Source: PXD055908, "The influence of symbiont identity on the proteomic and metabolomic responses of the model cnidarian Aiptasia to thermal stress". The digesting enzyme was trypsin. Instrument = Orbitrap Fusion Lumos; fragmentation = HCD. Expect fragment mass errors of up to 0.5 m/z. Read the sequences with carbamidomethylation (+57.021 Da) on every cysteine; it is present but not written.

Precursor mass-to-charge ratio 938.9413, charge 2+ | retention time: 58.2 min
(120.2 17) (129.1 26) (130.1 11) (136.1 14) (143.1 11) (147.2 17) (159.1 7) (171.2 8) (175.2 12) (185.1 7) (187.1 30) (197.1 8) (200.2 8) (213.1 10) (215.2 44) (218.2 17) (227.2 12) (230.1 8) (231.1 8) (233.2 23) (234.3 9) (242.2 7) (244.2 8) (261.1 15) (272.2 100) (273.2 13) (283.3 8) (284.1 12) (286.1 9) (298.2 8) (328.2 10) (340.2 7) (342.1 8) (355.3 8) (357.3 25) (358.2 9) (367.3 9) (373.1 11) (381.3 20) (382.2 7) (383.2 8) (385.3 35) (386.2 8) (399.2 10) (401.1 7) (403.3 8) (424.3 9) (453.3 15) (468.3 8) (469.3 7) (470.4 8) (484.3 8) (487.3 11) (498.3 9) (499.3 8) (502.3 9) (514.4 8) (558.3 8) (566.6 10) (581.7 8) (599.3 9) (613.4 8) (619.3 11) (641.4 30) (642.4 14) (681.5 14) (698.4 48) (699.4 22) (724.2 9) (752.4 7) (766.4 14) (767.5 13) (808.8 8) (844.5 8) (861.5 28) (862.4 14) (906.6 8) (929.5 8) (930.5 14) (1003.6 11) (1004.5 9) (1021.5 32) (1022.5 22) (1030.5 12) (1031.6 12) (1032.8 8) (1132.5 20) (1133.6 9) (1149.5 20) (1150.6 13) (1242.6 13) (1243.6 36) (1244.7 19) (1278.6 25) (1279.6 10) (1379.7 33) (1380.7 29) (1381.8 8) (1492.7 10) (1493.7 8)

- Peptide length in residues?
  It contains 16 residues.

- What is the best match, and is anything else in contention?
  DVGLLTEQCYGPYYAK
Reliability: firm, 99%

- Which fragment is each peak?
  y1-H2O: 129.1
imm. Y: 136.1
y1: 147.2
a2: 187.1
b2-H2O: 197.1
y2-H2O: 200.2
b2: 215.2
y2: 218.2
a3: 244.2
b3: 272.2
a4: 357.3
b4-H2O: 367.3
y3: 381.3
y3 isotope: 382.2
b4: 385.3
b4 isotope: 386.2
a5: 470.4
b5: 498.3
b6: 599.3
y5: 641.4
y5 isotope: 642.4
y6: 698.4
y6 isotope: 699.4
y7-NH3: 844.5
y7: 861.5
y7 isotope: 862.4
y8: 1021.5
y8 isotope: 1022.5
y9-NH3: 1132.5
y9-NH3 isotope: 1133.6
y9: 1149.5
y9 isotope: 1150.6
y10: 1278.6
y10 isotope: 1279.6
y11: 1379.7
y11 isotope: 1380.7
y12: 1492.7
y12 isotope: 1493.7

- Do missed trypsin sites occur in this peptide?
  None were missed.

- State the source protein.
  Peptidase C1A papain C-terminal domain-containing protein (A0A913Y5Z0), residues 162 to 177.